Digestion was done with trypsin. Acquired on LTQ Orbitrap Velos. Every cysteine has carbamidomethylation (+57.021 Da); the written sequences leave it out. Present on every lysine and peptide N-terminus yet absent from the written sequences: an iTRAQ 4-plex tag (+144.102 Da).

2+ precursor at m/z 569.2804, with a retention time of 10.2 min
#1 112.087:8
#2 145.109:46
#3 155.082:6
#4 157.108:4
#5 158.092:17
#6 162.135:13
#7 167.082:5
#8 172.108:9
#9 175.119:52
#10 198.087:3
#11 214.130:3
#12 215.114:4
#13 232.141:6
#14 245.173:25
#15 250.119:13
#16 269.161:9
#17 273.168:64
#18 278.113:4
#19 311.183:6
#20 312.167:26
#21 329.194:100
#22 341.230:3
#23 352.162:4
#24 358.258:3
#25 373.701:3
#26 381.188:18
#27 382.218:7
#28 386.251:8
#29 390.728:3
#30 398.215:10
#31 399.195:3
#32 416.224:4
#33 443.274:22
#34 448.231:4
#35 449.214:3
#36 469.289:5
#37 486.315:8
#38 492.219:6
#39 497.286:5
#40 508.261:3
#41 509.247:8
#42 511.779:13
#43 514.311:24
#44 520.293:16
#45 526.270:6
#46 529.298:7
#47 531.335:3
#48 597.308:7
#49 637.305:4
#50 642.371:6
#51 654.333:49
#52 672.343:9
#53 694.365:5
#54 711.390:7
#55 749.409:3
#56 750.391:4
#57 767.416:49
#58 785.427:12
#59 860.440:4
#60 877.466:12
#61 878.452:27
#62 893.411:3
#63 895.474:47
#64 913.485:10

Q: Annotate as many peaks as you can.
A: 329.194 [y3] | 273.168 [b1] | 175.119 [y1] | 767.416 [y8-H3PO4] | 654.333 [y7-H3PO4] | 145.109 [cleaved tag] | 312.167 [y3-NH3] | 245.173 [a1] | 514.311 [b4] | 443.274 [b3] | 158.092 [y1-NH3] | 520.293 [p-H3PO4 2+] | 398.215 [y4-H3PO4] | 486.315 [a4] | 386.251 [b2] | 112.087 [imm(R-NH3)] | 711.390 [b6-H3PO4] | 597.308 [y6-H3PO4] | 232.141 [y2] | 526.270 [y5-H3PO4] | 311.183 [y3-H2O] | 155.082 [internal-PG] | 642.371 [b5] | 497.286 [b4-NH3] | 215.114 [y2-NH3] | 157.108 [y1-H2O] | 214.130 [y2-H2O] | 358.258 [a2]

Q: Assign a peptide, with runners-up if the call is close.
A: QLGAQS[+79.9663]PGR [99%]

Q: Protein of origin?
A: Microtubule-associated protein 1B (MAP1B, P46821), residues 1071 to 1079; the same sequence is also encoded elsewhere (other genes: 1).

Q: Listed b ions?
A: b1, b2, b3, b4 and b5.

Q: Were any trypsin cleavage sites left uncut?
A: None.